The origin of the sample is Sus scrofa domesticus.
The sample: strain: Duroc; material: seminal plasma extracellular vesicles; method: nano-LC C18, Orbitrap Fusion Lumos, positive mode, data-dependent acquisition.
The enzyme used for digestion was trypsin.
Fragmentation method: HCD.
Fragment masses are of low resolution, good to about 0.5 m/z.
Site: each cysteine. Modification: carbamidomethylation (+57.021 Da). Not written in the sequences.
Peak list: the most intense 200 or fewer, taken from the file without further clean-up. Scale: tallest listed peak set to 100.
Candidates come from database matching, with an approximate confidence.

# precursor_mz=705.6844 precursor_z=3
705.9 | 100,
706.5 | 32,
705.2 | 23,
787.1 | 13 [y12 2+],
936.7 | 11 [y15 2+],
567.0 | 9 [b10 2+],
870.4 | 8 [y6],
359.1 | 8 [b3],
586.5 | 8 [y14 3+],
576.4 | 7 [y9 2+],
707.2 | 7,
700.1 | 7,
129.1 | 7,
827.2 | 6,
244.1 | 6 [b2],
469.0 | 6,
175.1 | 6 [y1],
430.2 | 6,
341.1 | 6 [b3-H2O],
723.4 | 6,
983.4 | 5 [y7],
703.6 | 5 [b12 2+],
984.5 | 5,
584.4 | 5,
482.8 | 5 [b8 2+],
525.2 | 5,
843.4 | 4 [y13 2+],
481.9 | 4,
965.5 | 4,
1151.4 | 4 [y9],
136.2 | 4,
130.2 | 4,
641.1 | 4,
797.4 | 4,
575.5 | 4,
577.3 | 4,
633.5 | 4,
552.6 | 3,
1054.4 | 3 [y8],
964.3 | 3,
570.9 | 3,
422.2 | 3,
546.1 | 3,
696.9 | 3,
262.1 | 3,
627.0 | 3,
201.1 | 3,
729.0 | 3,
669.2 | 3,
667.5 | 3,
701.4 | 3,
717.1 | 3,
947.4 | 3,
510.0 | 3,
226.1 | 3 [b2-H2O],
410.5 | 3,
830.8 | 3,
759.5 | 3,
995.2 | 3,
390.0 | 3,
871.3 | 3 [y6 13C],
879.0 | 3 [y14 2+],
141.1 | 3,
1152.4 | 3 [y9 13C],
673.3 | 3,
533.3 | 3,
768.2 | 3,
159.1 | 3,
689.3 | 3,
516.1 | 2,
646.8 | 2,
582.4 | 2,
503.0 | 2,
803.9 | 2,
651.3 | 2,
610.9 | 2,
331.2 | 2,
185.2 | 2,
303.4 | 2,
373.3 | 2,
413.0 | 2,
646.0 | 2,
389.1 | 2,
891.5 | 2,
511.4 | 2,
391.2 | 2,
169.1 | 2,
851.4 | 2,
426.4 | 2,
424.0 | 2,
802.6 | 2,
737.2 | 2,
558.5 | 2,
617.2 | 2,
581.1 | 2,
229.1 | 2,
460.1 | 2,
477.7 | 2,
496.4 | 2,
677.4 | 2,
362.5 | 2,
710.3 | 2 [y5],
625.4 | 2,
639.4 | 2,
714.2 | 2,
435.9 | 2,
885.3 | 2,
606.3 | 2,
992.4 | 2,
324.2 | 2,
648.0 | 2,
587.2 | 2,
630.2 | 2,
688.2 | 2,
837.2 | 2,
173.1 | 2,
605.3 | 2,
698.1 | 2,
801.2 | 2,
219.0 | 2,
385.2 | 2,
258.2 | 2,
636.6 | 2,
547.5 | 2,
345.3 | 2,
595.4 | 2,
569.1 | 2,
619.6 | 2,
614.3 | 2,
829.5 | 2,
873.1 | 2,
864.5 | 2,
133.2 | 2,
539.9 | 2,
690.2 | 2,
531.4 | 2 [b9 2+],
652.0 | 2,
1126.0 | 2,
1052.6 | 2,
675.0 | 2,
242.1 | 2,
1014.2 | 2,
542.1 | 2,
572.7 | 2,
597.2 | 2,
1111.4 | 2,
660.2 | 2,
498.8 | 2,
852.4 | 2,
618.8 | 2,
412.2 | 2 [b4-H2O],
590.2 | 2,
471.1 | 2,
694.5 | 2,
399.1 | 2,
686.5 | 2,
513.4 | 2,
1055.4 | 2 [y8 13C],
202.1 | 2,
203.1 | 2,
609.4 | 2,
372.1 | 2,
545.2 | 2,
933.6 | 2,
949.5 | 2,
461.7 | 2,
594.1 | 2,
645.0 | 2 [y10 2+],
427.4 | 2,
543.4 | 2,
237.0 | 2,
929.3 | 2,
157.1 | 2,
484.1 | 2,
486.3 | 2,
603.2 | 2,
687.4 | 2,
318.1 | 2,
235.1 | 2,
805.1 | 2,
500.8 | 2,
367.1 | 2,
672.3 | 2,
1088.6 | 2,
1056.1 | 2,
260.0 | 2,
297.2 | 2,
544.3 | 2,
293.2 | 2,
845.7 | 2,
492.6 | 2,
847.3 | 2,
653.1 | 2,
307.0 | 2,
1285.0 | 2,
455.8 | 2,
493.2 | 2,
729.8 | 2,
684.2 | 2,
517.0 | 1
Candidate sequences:
#1 [Formyl]-SQDAIKRHPALCEVFCR [0.85]
#2 S[Formyl]QDAIKRHPALCEVFCR [0.05]
Too few site-determining ions to place the modification firmly.
Modified residues: formylation on the N-terminus
Molecular formula: C89H143N29O27S2
Precursor mass error: +7.8 ppm
Cleavages seen: 11 of 16
Neutral mass: 2114.031 Da
Residues the ladder does not order: S1-Q2, K6-R7, E13-C16